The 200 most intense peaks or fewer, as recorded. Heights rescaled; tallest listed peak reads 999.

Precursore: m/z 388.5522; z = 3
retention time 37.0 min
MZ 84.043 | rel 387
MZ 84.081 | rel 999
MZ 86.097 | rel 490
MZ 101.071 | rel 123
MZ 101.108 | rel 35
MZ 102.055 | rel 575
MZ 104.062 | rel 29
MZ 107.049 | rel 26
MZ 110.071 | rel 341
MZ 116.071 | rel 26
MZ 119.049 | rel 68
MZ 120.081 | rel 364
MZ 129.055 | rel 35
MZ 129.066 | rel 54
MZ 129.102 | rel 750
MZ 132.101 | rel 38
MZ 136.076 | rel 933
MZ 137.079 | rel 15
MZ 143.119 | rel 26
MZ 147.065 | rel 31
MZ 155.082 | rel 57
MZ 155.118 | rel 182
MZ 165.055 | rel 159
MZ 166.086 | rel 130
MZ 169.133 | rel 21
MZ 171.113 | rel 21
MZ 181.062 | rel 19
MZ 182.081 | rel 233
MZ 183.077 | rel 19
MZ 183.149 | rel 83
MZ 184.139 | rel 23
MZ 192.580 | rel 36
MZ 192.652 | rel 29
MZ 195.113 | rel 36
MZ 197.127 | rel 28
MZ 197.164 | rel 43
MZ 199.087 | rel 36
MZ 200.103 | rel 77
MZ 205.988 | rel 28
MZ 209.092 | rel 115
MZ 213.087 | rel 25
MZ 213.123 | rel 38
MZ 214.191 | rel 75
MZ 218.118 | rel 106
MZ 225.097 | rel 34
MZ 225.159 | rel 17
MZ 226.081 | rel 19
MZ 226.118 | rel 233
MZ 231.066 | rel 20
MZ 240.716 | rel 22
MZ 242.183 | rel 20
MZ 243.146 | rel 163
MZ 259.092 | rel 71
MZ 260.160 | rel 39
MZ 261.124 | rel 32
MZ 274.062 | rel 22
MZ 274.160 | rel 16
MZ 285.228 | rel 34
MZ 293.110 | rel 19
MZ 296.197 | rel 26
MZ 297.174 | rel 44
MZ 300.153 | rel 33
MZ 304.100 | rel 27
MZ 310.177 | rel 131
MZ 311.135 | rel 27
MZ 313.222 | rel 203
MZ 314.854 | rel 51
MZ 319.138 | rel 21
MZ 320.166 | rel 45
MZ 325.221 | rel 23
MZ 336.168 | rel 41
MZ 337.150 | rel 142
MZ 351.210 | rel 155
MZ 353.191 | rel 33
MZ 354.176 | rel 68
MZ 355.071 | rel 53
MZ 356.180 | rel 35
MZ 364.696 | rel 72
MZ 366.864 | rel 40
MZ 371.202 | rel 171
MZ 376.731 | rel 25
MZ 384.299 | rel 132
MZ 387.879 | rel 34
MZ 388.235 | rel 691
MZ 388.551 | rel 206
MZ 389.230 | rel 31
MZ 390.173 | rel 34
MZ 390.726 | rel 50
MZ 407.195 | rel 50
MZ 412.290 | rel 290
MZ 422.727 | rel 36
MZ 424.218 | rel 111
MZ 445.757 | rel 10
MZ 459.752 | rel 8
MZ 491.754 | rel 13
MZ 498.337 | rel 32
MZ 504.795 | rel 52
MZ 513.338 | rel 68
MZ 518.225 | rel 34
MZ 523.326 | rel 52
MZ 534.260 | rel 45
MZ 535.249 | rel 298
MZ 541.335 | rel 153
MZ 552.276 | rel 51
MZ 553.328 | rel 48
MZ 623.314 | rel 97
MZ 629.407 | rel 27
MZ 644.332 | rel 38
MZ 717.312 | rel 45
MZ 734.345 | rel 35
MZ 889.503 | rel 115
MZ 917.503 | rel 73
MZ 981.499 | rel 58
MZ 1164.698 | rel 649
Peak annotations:
- 182.081: y1+
- 310.177: y2+
- 424.218: y3+
- 552.276: y4+
- 623.314: y5+
- 242.183: b2+
- 313.222: b3+
- 412.290: b4+
- 541.335: b5+
- 407.195: y3-NH3+
- 535.249: y4-NH3+
- 734.345: y6-H2O+
- 225.159: b2-NH3+
- 296.197: b3-NH3+
- 523.326: b5-H2O+
- 101.108: a1+
- 214.191: a2+
- 285.228: a3+
- 384.299: a4+
- 513.338: a5+
- 388.551: precursor+++
- 300.153: internal AVE
- 371.202: internal QNK
- 84.081: imm(K-NH3)
- 86.097: imm(L/I)
- 101.071: imm(Q)
- 102.055: imm(E)
- 136.076: imm(Y)
- 137.079: imm(Y) isotope
ID: KIAVEAQNKY (prob. 99%)
Modifications: none
Elemental formula: C52H86N14O16
Theoretical neutral mass: 1162.6346 Da
Bonds covered: 8 of 9
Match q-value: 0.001
Source protein: Nucleoprotein TPR (TPR, P12270)
Location: 1073-1082
Measured neutral mass: 1162.635 Da

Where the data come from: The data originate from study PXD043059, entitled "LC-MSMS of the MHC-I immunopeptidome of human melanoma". The biological source of the sample is Homo sapiens. Experimental condition: extract: MHC class I immunoprecipitated peptides. Protease digestion: not performed. Note that the instrument was orbitrap.